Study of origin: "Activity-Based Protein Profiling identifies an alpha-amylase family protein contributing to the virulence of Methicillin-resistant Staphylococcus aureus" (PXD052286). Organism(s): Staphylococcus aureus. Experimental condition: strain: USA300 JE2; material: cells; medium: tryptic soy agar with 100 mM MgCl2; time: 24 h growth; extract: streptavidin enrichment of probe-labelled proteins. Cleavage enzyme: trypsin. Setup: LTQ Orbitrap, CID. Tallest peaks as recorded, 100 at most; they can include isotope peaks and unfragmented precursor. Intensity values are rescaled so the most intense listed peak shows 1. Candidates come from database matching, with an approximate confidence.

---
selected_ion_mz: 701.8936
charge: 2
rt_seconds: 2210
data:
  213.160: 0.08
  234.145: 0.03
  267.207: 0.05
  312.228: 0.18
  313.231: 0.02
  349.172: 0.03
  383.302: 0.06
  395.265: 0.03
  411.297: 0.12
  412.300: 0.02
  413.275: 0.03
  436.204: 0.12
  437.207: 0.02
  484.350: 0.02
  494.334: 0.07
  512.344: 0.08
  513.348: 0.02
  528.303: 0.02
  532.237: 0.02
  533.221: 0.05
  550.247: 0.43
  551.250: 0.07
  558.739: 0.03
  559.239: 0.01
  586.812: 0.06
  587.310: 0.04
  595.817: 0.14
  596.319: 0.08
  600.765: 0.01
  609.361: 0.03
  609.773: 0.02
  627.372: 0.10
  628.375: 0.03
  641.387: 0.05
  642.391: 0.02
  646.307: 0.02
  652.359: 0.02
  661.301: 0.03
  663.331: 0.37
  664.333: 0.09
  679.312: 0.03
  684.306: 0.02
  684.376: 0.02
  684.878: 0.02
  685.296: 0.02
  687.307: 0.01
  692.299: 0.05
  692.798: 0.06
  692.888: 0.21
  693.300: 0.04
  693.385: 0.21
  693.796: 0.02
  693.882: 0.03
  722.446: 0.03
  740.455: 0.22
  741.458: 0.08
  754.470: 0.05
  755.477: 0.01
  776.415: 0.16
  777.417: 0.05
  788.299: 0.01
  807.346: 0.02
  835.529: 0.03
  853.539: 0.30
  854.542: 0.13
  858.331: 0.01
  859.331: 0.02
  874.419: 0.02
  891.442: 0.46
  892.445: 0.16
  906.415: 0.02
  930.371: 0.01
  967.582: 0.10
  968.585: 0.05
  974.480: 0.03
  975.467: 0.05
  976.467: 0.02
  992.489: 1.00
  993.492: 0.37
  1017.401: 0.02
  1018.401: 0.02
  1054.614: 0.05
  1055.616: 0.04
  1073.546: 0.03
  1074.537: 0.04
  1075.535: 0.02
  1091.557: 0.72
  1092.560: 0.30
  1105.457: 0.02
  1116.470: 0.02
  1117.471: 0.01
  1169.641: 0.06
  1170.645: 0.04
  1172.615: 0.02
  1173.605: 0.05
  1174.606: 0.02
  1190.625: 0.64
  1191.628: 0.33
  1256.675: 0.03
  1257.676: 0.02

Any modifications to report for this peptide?
No modifications to list.

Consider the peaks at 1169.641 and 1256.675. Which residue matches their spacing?
The residue mass of serine (S) is 87.032, which matches the gap of 87.034.

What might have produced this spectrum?
VLVVTDIINSDSK, 0.99

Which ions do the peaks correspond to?
213.160 b2
234.145 y2
312.228 b3
313.231 b3 isotope
349.172 y3
383.302 a4
411.297 b4
412.300 b4 isotope
413.275 internal LVVT
436.204 y4
437.207 y4 isotope
484.350 a5
494.334 b5-H2O
512.344 b5
513.348 b5 isotope
532.237 y5-H2O
533.221 y5-NH3
550.247 y5
551.250 y5 isotope
586.812 y11-H2O++
587.310 y11-H2O++ isotope
595.817 y11++
596.319 y11++ isotope
609.361 b6-H2O
627.372 b6
628.375 b6 isotope
646.307 y6-NH3
652.359 y12++
663.331 y6
664.333 y6 isotope
692.888 precursor-H2O++
693.385 precursor-NH3++
693.882 precursor-NH3++ isotope
722.446 b7-H2O
740.455 b7
741.458 b7 isotope
776.415 y7
777.417 y7 isotope
835.529 b8-H2O
853.539 b8
854.542 b8 isotope
874.419 y8-NH3
891.442 y8
892.445 y8 isotope
967.582 b9
968.585 b9 isotope
974.480 y9-H2O
975.467 y9-NH3
976.467 y9-NH3 isotope
992.489 y9
993.492 y9 isotope
1054.614 b10
1055.616 b10 isotope
1073.546 y10-H2O
1074.537 y10-NH3
1075.535 y10-NH3 isotope
1091.557 y10
1092.560 y10 isotope
1169.641 b11
1170.645 b11 isotope
1172.615 y11-H2O
1173.605 y11-NH3
1174.606 y11-NH3 isotope
1190.625 y11
1191.628 y11 isotope
1256.675 b12
1257.676 b12 isotope

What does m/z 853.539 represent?
m/z 853.539 is b8: the first 8 residues (VLVVTDII), charge 1+.

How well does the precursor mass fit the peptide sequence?
Calculated m/z 701.8930 implies an error of +0.8 ppm.

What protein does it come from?
Probable manganese-dependent inorganic pyrophosphatase (ppaC, P65752), residues 251 to 263.